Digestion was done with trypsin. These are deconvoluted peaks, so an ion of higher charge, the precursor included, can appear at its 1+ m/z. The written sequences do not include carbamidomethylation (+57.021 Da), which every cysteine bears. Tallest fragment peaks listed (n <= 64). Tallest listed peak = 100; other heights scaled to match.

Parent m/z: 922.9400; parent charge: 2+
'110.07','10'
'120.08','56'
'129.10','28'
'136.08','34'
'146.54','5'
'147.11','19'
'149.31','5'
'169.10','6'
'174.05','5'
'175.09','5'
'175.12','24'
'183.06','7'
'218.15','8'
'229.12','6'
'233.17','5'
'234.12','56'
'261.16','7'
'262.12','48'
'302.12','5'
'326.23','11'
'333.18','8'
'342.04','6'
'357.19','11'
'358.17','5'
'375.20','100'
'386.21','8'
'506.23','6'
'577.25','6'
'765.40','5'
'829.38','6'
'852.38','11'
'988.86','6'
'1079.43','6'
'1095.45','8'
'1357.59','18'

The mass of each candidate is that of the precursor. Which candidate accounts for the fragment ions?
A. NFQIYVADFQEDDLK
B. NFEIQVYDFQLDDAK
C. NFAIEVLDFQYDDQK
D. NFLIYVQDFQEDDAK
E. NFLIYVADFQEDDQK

Answer: D
A count of matched b and y ions gives 3 for A, 4 for B, 2 for C, 8 for D and 5 for E.

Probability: 0.99
Interpreted peaks: {"120.08": "F immonium", "129.10": "y1-H2O", "136.08": "Y immonium", "147.11": "y1", "218.15": "y2", "233.17": "int FL-CO", "234.12": "a2", "261.16": "int FL", "262.12": "b2", "333.18": "y3", "357.19": "b3-H2O", "358.17": "b3-NH3", "375.20": "b3", "506.23": "int YVQD", "577.25": "y5", "1095.45": "y9", "1357.59": "y11"}